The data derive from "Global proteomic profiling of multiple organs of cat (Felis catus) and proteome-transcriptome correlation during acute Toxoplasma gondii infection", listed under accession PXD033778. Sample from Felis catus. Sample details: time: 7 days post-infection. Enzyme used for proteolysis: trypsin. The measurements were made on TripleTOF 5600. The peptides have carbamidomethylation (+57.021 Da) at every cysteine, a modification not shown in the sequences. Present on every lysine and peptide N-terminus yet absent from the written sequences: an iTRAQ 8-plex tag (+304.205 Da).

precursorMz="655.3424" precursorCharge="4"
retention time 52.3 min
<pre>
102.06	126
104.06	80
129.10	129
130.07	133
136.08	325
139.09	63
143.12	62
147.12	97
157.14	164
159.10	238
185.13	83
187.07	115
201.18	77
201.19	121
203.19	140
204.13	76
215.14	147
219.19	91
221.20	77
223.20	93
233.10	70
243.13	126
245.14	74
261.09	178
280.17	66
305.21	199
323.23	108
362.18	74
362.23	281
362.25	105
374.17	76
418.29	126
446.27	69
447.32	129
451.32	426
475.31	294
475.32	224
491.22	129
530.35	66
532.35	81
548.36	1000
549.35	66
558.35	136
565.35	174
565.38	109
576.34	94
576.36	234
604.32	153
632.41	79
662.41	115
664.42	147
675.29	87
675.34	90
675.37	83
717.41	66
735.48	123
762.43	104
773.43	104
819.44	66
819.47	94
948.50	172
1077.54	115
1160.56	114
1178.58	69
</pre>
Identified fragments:
451.32 → y1 +K
548.36 → y2 +P
662.41 → y3 +N
362.23 → b1 +G
475.32 → b2 +I
576.36 → b3 +T
762.43 → b4 +W
819.47 → b5 +G
948.50 → b6 +E
1077.54 → b7 +E
1178.58 → b8 +T
773.43 → y4-H2O
558.35 → b3-H2O
1160.56 → b8-H2O
447.32 → a2
374.17 → internal LME
305.21 → intact tag
Suggested sequence: GITWGEETLMEYLENPK
ID confidence: 99%
Modified residues: only the fixed ones
Backbone bonds with an ion: 11 of 16
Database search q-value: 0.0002
Precursor neutral mass: 2617.340 Da